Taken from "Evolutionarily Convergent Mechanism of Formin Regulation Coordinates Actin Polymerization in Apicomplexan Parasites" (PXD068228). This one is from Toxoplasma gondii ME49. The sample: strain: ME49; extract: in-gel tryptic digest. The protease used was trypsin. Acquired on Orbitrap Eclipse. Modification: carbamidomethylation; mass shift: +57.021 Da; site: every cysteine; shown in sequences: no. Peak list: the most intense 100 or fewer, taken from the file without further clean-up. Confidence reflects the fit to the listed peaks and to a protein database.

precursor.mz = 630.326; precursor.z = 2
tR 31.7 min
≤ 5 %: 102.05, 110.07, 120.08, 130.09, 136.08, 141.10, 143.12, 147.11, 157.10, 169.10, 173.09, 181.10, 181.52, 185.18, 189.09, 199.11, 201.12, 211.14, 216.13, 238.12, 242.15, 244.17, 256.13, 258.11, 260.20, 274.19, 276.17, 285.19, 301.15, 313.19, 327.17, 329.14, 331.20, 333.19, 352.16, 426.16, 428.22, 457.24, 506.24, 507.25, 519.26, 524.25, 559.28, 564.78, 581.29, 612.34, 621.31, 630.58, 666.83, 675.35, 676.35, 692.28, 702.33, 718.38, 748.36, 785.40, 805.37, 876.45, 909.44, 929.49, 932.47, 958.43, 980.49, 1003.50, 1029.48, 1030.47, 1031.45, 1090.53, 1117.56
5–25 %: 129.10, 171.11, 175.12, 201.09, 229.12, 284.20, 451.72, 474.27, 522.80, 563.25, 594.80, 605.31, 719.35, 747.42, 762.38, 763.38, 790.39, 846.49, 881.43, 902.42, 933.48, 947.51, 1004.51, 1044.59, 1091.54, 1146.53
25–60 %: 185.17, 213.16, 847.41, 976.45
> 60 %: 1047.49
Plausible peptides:
1. IVAEGANMPTTR - 0.99
PTMs: none
Chemical formula: C52H90N16O18S
Theoretical neutral mass: 1258.6340 Da
Explained intensity: 55%
Cleavages seen: 9 of 11
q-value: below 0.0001
Precursor neutral mass: 1258.637 Da
Peak identities: [(102.05, "imm. E"), (143.12, "internal VA-CO"), (171.11, "internal VA"), (173.09, "internal AE-CO"), (175.12, "y1"), (181.10, "internal PT-H2O"), (185.17, "a2"), (199.11, "internal PT"), (201.09, "internal AE"), (213.16, "b2"), (258.11, "internal AEG"), (276.17, "y2"), (284.20, "b3"), (329.14, "internal AEGA"), (457.24, "y4-NH3"), (474.27, "y4"), (524.25, "y10++"), (564.78, "y11-H2O++"), (605.31, "y5"), (702.33, "y6-NH3"), (719.35, "y6"), (790.39, "y7"), (847.41, "y8"), (958.43, "y9-H2O"), (976.45, "y9"), (1029.48, "y10-H2O"), (1030.47, "y10-NH3"), (1047.49, "y10")]